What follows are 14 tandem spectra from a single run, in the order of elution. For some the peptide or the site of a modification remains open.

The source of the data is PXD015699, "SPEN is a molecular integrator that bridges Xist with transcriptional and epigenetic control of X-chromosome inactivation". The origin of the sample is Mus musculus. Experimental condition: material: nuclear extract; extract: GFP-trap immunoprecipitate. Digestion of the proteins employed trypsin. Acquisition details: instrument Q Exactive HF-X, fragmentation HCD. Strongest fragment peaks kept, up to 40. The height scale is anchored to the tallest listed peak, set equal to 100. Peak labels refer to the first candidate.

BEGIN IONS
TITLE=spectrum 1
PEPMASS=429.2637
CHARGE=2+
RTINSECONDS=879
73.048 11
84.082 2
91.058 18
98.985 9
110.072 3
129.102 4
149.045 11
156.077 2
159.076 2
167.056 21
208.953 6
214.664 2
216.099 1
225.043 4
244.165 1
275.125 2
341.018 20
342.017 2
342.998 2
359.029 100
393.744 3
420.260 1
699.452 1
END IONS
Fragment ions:
| m/z | ion |
|---|---|
| 129.102 | y1-18 |
| 393.744 | y8(2+) |
| 159.076 | b2 |
| 84.082 | imm K-17 |
| 244.165 | y2 |
| 420.260 | precursor-18(2+) |
| 216.099 | b3 |
| 699.452 | y7 |
Putative peptide: ASGAAKKPK, 0.90
Taxon: Mus musculus

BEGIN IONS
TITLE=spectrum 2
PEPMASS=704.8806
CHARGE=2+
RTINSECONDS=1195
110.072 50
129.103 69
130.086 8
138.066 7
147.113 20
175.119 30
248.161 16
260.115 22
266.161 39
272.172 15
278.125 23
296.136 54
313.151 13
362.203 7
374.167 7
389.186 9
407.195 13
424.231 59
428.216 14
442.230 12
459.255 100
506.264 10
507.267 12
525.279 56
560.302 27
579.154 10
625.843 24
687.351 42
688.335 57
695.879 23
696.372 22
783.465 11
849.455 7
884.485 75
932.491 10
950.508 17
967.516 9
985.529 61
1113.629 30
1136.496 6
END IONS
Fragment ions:
| m/z | ion |
|---|---|
| 459.255 | y4 |
| 884.485 | y8 |
| 129.103 | y1-18 |
| 985.529 | y9 |
| 424.231 | b4 |
| 525.279 | b5 |
| 296.136 | b3 |
| 110.072 | imm H |
| 266.161 | internal HK |
| 1113.629 | y10 |
| 560.302 | y5 |
| 625.843 | y11(2+) |
| 695.879 | precursor-18(2+) |
| 278.125 | b3-18 |
| 696.372 | precursor-17(2+) |
| 147.113 | y1 |
| 950.508 | b9 |
| 248.161 | y2 |
| 313.151 | internal TPN |
| 442.230 | y4-17 |
| 507.267 | b5-18 |
| 932.491 | b9-18 |
| 967.516 | y9-18 |
| 130.086 | y1-17 |
| 362.203 | y3 |
| 849.455 | b8 |
Putative peptide: ASHKTPNITPNTK, 0.99
Taxon: Mus musculus

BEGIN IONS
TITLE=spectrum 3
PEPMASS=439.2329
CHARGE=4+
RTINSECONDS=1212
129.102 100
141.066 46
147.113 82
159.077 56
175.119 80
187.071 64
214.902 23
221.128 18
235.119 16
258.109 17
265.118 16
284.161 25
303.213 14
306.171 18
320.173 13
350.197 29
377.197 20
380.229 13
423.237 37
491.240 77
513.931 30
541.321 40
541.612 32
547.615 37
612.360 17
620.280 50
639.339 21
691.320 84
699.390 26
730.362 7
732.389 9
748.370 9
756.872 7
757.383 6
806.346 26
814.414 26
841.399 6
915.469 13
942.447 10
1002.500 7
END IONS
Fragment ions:
| m/z | ion |
|---|---|
| 129.102 | y1-18 |
| 147.113 | y1 |
| 541.321 | y4 |
| 547.615 | y14(3+) |
| 513.931 | y13(3+) |
| 350.197 | y6(2+) |
| 699.390 | y6 |
| 814.414 | y7 |
| 612.360 | y5 |
| 303.213 | y2 |
| 915.469 | y8 |
| 1002.500 | y9 |
Putative peptide: LTFRPHSTDSATHRK, 0.99
Taxon: Mus musculus
Probable second peptide in the scan: ADAENAMR/2 at m/z 439.20, with y1 175.119, b2 187.071, b3 258.109, y3 377.197, y4 491.240, y5 620.280, y6 691.320, y7 806.346

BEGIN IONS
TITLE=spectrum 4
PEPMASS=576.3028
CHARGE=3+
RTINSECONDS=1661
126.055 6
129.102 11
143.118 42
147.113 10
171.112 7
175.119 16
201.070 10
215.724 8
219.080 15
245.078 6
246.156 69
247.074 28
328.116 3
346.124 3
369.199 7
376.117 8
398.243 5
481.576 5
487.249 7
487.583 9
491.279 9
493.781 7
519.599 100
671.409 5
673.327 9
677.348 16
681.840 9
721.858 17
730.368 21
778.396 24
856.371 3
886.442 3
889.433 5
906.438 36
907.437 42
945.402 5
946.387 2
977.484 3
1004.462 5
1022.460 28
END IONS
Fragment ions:
| m/z | ion |
|---|---|
| 519.599 | y13(3+) |
| 143.118 | a2 |
| 730.368 | y12(2+) |
| 721.858 | y12-17(2+) |
| 175.119 | y1 |
| 487.583 | y12(3+) M+1 |
| 673.327 | y11-17(2+) |
| 681.840 | y11(2+) |
| 369.199 | y3 |
| 171.112 | b2 |
| 493.781 | b9(2+) |
| 487.249 | y12(3+) |
| 856.371 | y7 |
Putative peptide: GLPPPPRRDWGEHGR, 0.99
Taxon: Mus musculus
Probable second peptide in the scan: MDETDASSAVK/2 at m/z 577.26, with y1 147.113, b2 247.074, b3 376.117, y5 491.279, y7 677.348, y8 778.396, y9 907.437, y10 1022.460

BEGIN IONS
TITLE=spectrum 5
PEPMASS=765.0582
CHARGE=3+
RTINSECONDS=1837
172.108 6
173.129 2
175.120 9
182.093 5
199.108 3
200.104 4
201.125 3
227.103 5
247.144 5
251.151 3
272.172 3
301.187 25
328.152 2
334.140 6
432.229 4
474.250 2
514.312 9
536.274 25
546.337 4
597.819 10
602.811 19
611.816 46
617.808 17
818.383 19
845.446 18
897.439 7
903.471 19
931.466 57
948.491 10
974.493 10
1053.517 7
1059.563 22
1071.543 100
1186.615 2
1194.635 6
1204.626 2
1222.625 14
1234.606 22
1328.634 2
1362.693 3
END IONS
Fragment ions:
| m/z | ion |
|---|---|
| 1071.543 | y10 |
| 931.466 | b9 |
| 611.816 | b11(2+) |
| 536.274 | y10(2+) |
| 1059.563 | b10 |
| 1234.606 | y11 |
| 903.471 | a9 |
| 602.811 | b11-18(2+) |
| 818.383 | b8 |
| 845.446 | y8 |
| 617.808 | y11(2+) |
| 1222.625 | b11 |
| 974.493 | y9 |
| 514.312 | y5 |
| 1194.635 | a11 |
| 227.103 | internal PE |
| 201.125 | internal VT |
| 1362.693 | y12 |
| 199.108 | internal PE-28 |
| 474.250 | b4 |
| 328.152 | internal PET |
| 173.129 | internal VT-28 |
Putative peptide: RMSVTEGGIKYPETTEGGRPK, 0.90
Taxon: Mus musculus

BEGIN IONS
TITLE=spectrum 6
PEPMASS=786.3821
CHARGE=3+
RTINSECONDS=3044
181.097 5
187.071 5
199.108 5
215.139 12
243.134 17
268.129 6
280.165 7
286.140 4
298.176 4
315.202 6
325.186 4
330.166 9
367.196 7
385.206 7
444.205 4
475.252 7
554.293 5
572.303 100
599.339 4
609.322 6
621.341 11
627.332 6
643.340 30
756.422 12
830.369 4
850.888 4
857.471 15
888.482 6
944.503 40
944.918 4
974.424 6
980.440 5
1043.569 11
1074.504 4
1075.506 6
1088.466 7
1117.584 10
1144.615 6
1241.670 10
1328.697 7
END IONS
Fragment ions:
| m/z | ion |
|---|---|
| 1088.466 | y10 |
| 974.424 | y9 |
| 187.071 | b2 |
| 830.369 | y7 |
Putative peptide: DAAGDGIKVESLLNGSSESHQSR, 0.60
Probable second peptide in the scan: LESPTVSTLAPPSSGK/2 at m/z 785.92, with b2 243.134, b3 330.166, y5 475.252, y6 572.303, b6 627.332, y7 643.340, y8 756.422, y9 857.471, y10 944.503, y11 1043.569, y12 1144.615, y13 1241.670, y14 1328.697

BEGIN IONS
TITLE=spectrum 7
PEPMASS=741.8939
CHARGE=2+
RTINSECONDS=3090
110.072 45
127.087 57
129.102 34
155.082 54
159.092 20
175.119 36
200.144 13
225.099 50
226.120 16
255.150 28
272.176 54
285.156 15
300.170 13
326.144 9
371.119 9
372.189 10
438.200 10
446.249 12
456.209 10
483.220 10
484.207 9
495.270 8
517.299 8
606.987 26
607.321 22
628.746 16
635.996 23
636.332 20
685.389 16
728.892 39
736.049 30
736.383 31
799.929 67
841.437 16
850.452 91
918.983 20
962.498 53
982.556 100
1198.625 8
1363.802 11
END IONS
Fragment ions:
| m/z | ion |
|---|---|
| 982.556 | y10 |
| 129.102 | y1-18 |
| 285.156 | b3 |
| 483.220 | b5-18 |
| 372.189 | b4 |
| 484.207 | b5-17 |
| 1198.625 | y12 |
| 517.299 | y5 |
Putative peptide: LGNSEPSAPLAGLEK, 0.90
Taxon: Mus musculus

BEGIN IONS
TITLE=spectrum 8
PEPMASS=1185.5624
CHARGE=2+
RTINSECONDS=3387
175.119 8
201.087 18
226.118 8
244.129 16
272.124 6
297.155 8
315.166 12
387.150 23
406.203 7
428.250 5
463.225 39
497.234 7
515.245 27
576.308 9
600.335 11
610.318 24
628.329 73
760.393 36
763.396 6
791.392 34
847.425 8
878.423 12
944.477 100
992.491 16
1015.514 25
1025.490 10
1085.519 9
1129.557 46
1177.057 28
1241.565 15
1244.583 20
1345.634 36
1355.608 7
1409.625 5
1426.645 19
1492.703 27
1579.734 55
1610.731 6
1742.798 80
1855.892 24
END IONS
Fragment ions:
| m/z | ion |
|---|---|
| 944.477 | y10 |
| 1742.798 | y17 |
| 628.329 | b6 |
| 1579.734 | y16 |
| 1129.557 | y12 |
| 463.225 | y5 |
| 1345.634 | y14 |
| 760.393 | y8 |
| 791.392 | b7 |
| 1177.057 | precursor-17(2+) |
| 1492.703 | y15 |
| 515.245 | b5 |
| 1015.514 | y11 |
| 1855.892 | y18 |
| 610.318 | b6-18 |
| 387.150 | b4 |
| 1244.583 | y13 |
| 1426.645 | b13 |
| 201.087 | b2 |
| 244.129 | a3 |
| 992.491 | y19(2+) |
| 1241.565 | b11 |
| 878.423 | b8 |
| 315.166 | internal ADK |
| 600.335 | a6 |
| 1025.490 | b9 |
| 576.308 | y6 |
| 1085.519 | y21(2+) |
| 847.425 | y9 |
| 175.119 | y1 |
| 406.203 | y4 |
| 497.234 | b5-18 |
| 1355.608 | b12 |
| 272.124 | b3 |
| 763.396 | a7 |
| 1610.731 | b15 |
| 1409.625 | b13-17 |
| 428.250 | internal ADKI |
Putative peptide: AEADKIYSFTDNAPSPSIGGSSR, 0.99

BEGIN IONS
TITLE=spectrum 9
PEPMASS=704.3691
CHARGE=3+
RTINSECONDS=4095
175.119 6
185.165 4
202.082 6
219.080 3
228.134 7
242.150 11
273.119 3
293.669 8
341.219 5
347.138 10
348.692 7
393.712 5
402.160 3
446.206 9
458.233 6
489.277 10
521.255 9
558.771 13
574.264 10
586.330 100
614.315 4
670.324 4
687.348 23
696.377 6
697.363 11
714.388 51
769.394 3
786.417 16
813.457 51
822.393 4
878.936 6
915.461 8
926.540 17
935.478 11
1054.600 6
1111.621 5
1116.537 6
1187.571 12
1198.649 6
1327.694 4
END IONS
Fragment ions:
| m/z | ion |
|---|---|
| 935.478 | y14(2+) |
| 242.150 | b2 |
| 175.119 | y1 |
| 878.936 | y13(2+) |
| 1327.694 | b11 |
| 822.393 | y12(2+) |
Putative peptide: LQLLEDDKESRYWIFR, 0.90
Taxon: Mus musculus

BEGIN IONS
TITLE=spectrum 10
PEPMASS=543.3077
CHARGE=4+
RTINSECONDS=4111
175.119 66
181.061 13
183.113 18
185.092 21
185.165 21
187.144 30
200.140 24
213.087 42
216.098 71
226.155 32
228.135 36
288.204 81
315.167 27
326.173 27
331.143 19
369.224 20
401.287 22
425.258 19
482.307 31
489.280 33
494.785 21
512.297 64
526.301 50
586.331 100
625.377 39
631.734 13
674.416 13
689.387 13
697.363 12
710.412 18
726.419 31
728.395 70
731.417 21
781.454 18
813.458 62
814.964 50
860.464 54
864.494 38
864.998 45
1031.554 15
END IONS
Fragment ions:
| m/z | ion |
|---|---|
| 288.204 | y2 |
| 175.119 | y1 |
| 512.297 | y4 |
| 813.458 | y7 |
| 814.964 | y14(2+) |
| 864.998 | y15(2+) M+1 |
| 625.377 | y5 |
| 864.494 | y15(2+) |
| 228.135 | b3 |
| 726.419 | y6 |
| 315.167 | b4 |
| 200.140 | a3 |
| 425.258 | y3 |
| 1031.554 | y9 |
Putative peptide: AGVSQVLNRLTFASTLSHLR, 0.99
Taxon: Mus musculus

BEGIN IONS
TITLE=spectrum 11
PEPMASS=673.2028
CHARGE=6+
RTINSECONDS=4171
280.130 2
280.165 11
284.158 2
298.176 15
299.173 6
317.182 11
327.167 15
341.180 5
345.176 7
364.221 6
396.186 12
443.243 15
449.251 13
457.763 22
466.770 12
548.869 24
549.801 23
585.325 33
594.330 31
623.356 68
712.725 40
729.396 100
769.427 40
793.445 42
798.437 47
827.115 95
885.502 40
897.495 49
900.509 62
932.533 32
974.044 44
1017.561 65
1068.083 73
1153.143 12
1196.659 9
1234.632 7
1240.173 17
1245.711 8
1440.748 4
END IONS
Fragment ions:
| m/z | ion |
|---|---|
| 729.396 | y13(2+) |
| 827.115 | y23(3+) |
| 1068.083 | y19(2+) |
| 623.356 | y11(2+) |
| 1017.561 | y18(2+) |
| 900.509 | y16(2+) |
| 974.044 | y17(2+) |
| 793.445 | y14(2+) |
| 769.427 | b16-18(2+) |
| 585.325 | b12-18(2+) |
| 932.533 | b9 |
| 594.330 | b12(2+) |
| 549.801 | b11-18(2+) |
| 457.763 | b9-18(2+) |
| 1240.173 | y23(2+) |
| 327.167 | internal PSAA |
| 298.176 | internal SPL |
| 449.251 | b14(3+) |
| 1153.143 | y21(2+) |
| 466.770 | b9(2+) |
| 280.165 | internal SPL-18 |
| 1196.659 | y22(2+) |
| 1245.711 | y11 |
| 345.176 | internal LSSG |
| 341.180 | internal KPD |
| 1440.748 | y13-17 |
| 284.158 | internal SVP |
Putative peptide: QAKLPHASVPSAASPLSSGLTSFTLKPDGTRVLPNFVSR, 0.90
Taxon: Mus musculus

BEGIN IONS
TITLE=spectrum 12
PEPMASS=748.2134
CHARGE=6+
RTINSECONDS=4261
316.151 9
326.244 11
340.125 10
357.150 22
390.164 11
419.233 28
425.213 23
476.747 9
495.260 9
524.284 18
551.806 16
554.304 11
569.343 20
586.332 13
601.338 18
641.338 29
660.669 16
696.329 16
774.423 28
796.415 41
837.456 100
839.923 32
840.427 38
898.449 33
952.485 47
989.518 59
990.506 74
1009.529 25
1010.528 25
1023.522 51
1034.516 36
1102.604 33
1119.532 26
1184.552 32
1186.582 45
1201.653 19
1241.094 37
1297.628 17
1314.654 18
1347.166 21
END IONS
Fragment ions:
| m/z | ion |
|---|---|
| 989.518 | y8 |
| 796.415 | b14(2+) |
| 840.427 | y15(2+) M+1 |
| 1102.604 | y9 |
| 898.449 | b24(3+) |
| 839.923 | y15(2+) |
| 774.423 | y6 |
| 1010.528 | b9-18 |
| 425.213 | y3 |
| 1347.166 | b24(2+) |
| 1201.653 | y10 |
| 601.338 | y10(2+) |
| 524.284 | y4 |
| 551.806 | y9(2+) |
| 586.332 | b5 |
| 326.244 | b3 |
| 495.260 | y8(2+) |
| 316.151 | internal EVS |
Putative peptide: VLLMELEEARGNHVIRDEEVSSADISSSSEVISQHLVSYR, 0.90
Taxon: Mus musculus

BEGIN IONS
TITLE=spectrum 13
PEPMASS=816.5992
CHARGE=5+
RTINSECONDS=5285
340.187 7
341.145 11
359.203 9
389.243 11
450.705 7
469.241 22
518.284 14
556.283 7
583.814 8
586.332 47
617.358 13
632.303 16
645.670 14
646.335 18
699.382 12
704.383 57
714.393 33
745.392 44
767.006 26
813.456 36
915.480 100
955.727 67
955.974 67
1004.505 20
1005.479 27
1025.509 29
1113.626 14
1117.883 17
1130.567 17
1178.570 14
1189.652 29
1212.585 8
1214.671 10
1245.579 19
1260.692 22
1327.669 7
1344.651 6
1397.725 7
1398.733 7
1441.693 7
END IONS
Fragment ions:
| m/z | ion |
|---|---|
| 915.480 | y16(2+) |
| 704.383 | y6 |
| 586.332 | y10-18(2+) |
| 745.392 | internal PENKYL |
| 1189.652 | y10 |
| 1025.509 | y27(3+) |
| 1005.479 | b8 |
| 1260.692 | y11 |
| 469.241 | internal PENK |
| 1130.567 | y20(2+) |
| 632.303 | internal PENKY |
| 518.284 | y4 |
| 617.358 | y5 |
| 699.382 | y12(2+) |
| 341.145 | internal PEN |
| 389.243 | y3 |
| 340.187 | internal LPE |
| 1344.651 | b11 |
Putative peptide: MEPENKYLPELM(+15.99)AEKDSLDPSFTHAMQLLSVEIEK, 0.90
Taxon: Mus musculus

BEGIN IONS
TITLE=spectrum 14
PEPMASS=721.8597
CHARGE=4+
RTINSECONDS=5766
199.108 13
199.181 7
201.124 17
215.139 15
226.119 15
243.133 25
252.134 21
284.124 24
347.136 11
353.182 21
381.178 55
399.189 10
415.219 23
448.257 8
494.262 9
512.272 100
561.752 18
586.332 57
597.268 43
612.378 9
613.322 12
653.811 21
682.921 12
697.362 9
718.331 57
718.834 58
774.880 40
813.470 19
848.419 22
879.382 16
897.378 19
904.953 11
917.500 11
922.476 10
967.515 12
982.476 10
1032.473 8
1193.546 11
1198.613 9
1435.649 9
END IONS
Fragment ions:
| m/z | ion |
|---|---|
| 512.272 | y5 |
| 718.834 | b13(2+) M+1 |
| 718.331 | b13(2+) |
| 381.178 | internal PPGE |
| 597.268 | b11(2+) |
| 774.880 | b14(2+) |
| 243.133 | y2-18 |
| 284.124 | internal PGE |
| 415.219 | y4 |
| 848.419 | b15(2+) |
| 353.182 | internal TPPG |
| 252.134 | internal PPG |
| 653.811 | b12(2+) |
| 897.378 | b8 |
| 561.752 | b10(2+) |
| 201.124 | internal VT |
| 879.382 | b8-18 |
| 226.119 | internal PQ |
| 199.108 | internal TP |
| 613.322 | y6 |
| 904.953 | b16(2+) |
| 1193.546 | b11 |
| 1435.649 | b13 |
| 494.262 | y5-18 |
Putative peptide: ESHAHFSTPQALELFLNYSVTPPGEI, 0.90